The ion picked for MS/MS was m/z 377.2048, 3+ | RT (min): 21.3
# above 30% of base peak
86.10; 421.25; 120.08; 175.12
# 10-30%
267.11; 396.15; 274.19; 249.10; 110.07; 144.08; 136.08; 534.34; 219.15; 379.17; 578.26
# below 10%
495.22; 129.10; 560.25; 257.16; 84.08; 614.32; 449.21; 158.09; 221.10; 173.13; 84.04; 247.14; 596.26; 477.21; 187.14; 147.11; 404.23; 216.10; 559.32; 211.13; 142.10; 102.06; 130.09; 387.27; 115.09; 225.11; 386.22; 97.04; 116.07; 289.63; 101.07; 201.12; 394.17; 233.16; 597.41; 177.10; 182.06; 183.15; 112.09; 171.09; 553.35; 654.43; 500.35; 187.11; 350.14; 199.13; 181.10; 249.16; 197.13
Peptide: EHEVTIFVR (0.99)
Mass error: -0.2 ppm
Intensity explained: 75%
Backbone bonds with an ion: 7 of 8
Protein's organism: Homo sapiens
Order not shown by the fragments: E1-H2
Fragment annotation:
imm. E-H2O	84.04
imm. L/I	86.10
a1	102.06
imm. H	110.07
imm. R-NH3	112.09
imm. F	120.08
y1-NH3	158.09
internal-VT-CO	173.13
y1	175.12
internal-VT	201.12
y3++	211.13
internal-FV-CO	219.15
internal-FV	247.14
b2-H2O	249.10
y2-NH3	257.16
b2	267.11
y2	274.19
b5-H2O++	289.63
b3	396.15
y3-NH3	404.23
y3	421.25
b4-H2O	477.21
b4	495.22
y4	534.34
b5-H2O	578.26
b5	596.26

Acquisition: Species: Homo sapiens. Experimental condition: run type: fraction series; strain: 143B osteosarcoma-derived cybrid; genotype: lacking mitochondrial MT-CO2 (Cox2); extract: blue-native gel slice, in-gel tryptic digest; fraction: 32. Cleaved with trypsin. Tandem mass spectra were obtained on Q Exactive by means of HCD fragmentation.